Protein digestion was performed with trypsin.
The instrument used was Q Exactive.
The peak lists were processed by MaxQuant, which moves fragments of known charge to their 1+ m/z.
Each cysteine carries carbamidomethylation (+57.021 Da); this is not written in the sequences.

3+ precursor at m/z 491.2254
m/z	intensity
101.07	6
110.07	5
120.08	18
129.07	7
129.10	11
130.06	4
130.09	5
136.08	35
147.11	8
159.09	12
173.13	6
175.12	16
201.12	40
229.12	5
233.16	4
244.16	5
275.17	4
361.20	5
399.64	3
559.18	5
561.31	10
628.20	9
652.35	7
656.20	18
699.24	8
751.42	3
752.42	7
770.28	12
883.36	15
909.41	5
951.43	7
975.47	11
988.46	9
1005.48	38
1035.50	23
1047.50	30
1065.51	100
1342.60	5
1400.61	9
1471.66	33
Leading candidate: AGYDPNAAISLWR and a calcium ion in place of two protons (+37.947 Da), position not fixed by the fragments [fair, 75%]; none of these [speculative, 25%]
Fragment matches:
136.08	imm(Y)
1471.66	parent
656.20	b(6)
175.12	y(1)
159.09	imm(W)
561.31	y(4)
1400.61	y(12)
628.20	a(6)
129.07	b(2)
101.07	a(2)
361.20	y(2)